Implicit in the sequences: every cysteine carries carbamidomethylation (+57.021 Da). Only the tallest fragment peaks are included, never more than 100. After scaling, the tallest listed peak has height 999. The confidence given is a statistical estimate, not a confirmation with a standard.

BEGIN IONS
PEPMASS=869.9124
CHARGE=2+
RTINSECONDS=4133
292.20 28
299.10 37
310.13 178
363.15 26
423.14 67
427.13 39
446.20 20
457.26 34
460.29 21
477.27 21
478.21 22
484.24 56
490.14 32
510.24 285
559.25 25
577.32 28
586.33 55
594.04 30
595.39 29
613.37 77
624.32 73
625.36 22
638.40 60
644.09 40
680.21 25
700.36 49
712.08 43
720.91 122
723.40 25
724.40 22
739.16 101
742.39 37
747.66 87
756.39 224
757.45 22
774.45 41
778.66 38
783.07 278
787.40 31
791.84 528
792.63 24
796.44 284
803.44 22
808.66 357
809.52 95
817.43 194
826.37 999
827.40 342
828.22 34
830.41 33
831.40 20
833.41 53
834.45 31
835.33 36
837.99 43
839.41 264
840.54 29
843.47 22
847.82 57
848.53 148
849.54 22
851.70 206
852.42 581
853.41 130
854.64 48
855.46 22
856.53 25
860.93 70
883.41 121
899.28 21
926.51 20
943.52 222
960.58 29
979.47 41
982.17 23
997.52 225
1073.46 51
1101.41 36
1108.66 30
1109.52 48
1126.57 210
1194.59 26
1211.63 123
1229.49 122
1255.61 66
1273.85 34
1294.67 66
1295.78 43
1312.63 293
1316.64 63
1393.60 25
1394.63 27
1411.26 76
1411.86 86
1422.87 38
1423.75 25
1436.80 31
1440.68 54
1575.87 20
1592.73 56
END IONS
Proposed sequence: (carb)-LAAQGEENSGTQSIYK (prob. 85%)
PTMs: carbamylation on the N-terminus
Monoisotopic mass: 1737.8170 Da
Bonds covered: 14 of 15
Protein: Uncharacterized oxidoreductase YkwC (ykwC, O34948)
Position in protein: 269-284
Order not fixed by the main ion series: G10-T11
Ion assignments:
- y2 +YK, 310.13
- y4 +SI, 510.24
- y5 +Q, 638.40
- y7 +GT, 796.44
- y8 +S, 883.41
- y9 +N, 997.52
- y10 +E, 1126.57
- y11 +E, 1255.61
- y12 +G, 1312.63
- y13 +Q, 1440.68
- y13(2+), 720.91
- y14(2+) +A, 756.39
- y15(2+) +A, 791.84
- b3 +(carb)-LAA, 299.10
- b4 +Q, 427.13
- b5 +G, 484.24
- b6 +E, 613.37
- b7 +E, 742.39
- b9 +NS, 943.52
- b11 +GT, 1101.41
- b12 +Q, 1229.49
- b13 +S, 1316.64
- b15 +IY, 1592.73
- y2-18, 292.20
- y9-18, 979.47
- y10-17, 1109.52
- y12-18, 1294.67
- y15-18(2+), 783.07
- b6-18, 595.39
- b8-17, 839.41
- b9-17, 926.51
- b12-18, 1211.63
- a11, 1073.46
- p-18(2+), 860.93
- b8-17 13C, 840.54
- y12-18 13C, 1295.78

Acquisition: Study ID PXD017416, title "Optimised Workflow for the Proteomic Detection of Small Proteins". The sample is from Bacillus subtilis subsp. subtilis str. 168. Sample details: strain: 168 trp+; material: cells; extract: Lys-C digest; method: LTQ Orbitrap Elite, CID. The peptide ions were fragmented by CID. Low-resolution MS/MS; allow 0.5 m/z on fragment masses.